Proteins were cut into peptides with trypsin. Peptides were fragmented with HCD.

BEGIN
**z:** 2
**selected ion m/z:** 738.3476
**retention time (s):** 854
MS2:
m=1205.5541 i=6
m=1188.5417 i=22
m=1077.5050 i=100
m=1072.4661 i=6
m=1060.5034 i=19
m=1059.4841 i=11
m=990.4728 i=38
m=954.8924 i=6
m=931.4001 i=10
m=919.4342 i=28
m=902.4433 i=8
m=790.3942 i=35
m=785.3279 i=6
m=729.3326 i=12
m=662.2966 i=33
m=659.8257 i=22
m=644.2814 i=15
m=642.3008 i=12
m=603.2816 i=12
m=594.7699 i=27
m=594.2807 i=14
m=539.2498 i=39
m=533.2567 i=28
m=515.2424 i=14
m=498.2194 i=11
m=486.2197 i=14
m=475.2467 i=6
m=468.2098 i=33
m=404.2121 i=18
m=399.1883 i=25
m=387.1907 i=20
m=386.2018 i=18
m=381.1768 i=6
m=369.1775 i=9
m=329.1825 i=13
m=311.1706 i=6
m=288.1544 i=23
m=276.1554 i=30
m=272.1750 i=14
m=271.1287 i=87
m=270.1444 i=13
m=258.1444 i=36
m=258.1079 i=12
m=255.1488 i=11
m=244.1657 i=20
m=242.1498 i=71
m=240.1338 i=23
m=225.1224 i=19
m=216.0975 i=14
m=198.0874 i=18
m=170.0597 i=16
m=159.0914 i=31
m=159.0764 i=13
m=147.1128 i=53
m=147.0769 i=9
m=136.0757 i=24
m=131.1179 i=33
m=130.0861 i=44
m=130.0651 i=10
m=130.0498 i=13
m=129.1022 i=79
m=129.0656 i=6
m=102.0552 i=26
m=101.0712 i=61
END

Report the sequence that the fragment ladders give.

Precursor m/z 738.3476 at 2+ works out to 1474.681 Da neutral mass.

y series (read from the C-terminus; start 19.018, water plus a proton):
y1 147.1128: +128.0950 = K
y2 276.1554: +129.0426 = E
y3 404.2121: +128.0567 = Q
y4 533.2567: +129.0446 = E
y5 662.2966: +129.0399 = E
y6 790.3942: +128.0976 = K
y7 919.4342: +129.0400 = E
y8 990.4728: +71.0386 = A
y9 1077.5050: +87.0322 = S
y10 1205.5541: +128.0491 = Q
Final y -> MH+: 270.13 = a mass that would fit N + R

Here is the b series, read from the N-terminus and starting from a proton (1.007):
b(n) 271.1287: +270.1214 = an unread stretch
b(n) 399.1883: +128.0596 = Q
b(n) 486.2197: +87.0314 = S
b(n) 1072.4661: +586.2464 = an unread stretch
Beyond the last b ion, up to the whole peptide (MH+, less water): 385.21 = an unread stretch

These singly charged ions give only part of the sequence: [270.1214]QSAEKEEQEK.

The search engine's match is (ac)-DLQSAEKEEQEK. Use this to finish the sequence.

270.1214 Da is (ac)-DL, whose residues add up to 270.122.
Whole peptide: calculated 1474.679 Da, measured 1474.681.

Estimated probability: 99%
Peaks accounted for: 101.0712 is Q immonium | 102.0552 is E immonium | 129.1022 is y1-H2O | 130.0498 is a1 | 130.0861 is y1-NH3 | 147.1128 is y1 | 159.0764 is internal SA | 198.0874 is internal QS-H2O | 216.0975 is internal QS | 242.1498 is internal LQ | 258.1079 is internal EQ | 258.1444 is y2-H2O | 271.1287 is b2 | 276.1554 is y2 | 311.1706 is internal LQS-H2O | 329.1825 is internal LQS | 381.1768 is b3-H2O | 386.2018 is y3-H2O | 387.1907 is y3-NH3 | 399.1883 is b3 | 404.2121 is y3 | 468.2098 is b4-H2O | 486.2197 is b4 | 515.2424 is y4-H2O | 533.2567 is y4 | 539.2498 is y9++ | 594.2807 is y10-H2O++ | 594.7699 is y10-NH3++ | 603.2816 is y10++ | 644.2814 is y5-H2O | 659.8257 is y11++ | 662.2966 is y5 | 729.3326 is p-H2O++ | 790.3942 is y6 | 919.4342 is y7 | 990.4728 is y8 | 1059.4841 is y9-H2O | 1072.4661 is b9 | 1077.5050 is y9 | 1188.5417 is y10-NH3 | 1205.5541 is y10